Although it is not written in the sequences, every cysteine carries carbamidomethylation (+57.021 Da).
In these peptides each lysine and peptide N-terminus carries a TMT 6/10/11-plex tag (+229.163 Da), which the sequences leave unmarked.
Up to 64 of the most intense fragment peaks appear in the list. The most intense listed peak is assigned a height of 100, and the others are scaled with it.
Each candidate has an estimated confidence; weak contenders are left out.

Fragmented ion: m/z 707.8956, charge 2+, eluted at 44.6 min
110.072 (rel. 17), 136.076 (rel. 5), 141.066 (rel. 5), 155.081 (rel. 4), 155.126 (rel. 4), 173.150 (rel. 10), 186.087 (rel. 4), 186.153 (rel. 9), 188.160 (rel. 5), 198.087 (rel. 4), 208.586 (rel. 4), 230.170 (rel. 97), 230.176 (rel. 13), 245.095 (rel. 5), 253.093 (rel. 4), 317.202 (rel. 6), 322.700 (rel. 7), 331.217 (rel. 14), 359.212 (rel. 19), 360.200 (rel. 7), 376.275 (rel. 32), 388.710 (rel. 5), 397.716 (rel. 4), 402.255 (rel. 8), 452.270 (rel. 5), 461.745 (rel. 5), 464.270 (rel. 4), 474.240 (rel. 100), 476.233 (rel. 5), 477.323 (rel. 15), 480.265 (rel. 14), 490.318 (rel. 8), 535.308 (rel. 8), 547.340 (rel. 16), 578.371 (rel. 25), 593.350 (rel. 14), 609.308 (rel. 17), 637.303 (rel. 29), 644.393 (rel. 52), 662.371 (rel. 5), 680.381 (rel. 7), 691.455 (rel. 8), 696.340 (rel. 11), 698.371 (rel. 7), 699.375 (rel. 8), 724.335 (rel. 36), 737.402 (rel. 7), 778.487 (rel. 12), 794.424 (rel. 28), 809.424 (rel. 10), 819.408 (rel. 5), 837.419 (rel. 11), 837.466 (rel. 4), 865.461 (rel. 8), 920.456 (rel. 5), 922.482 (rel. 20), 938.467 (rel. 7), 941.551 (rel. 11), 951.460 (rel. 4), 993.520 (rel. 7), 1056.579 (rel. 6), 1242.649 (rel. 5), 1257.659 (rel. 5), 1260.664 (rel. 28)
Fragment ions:
ion	m/z
y1 +K	376.275
y2 +T	477.323
y3 +T	578.371
y4 +I	691.455
y5 +S	778.487
y6 +Y	941.551
y7 +D	1056.579
b1 +E	359.212
b2 +D	474.240
b3 +Y	637.303
b4 +S	724.335
b5 +I	837.419
b6 +T	938.467
b5-H2O	819.408
b6-H2O	920.456
a1	331.217
a3	609.308
a4	696.340
a5	809.424
prec-NH3 2+	699.375
immonium Y	136.076
cleaved tag	230.170
Best candidate: EDYSITTK - 99%
Modified residues: only the fixed ones
Precursor mass error: +0.7 ppm
Share of listed intensity explained: 55%
Bond coverage: 7 of 7
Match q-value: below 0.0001
Protein's organism: Homo sapiens
Precursor neutral mass: 1413.777 Da
Stretches of unproven order: none

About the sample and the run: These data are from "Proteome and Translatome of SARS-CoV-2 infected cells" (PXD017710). Organism of origin: Homo sapiens. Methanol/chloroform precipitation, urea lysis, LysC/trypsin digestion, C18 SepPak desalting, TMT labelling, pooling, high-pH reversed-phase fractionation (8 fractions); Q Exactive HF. Sample conditions: run type: fraction series; material: cells; fraction: 3. The peptides come from proteins digested with trypsin. The instrument was Q Exactive HF, and the fragmentation method was HCD.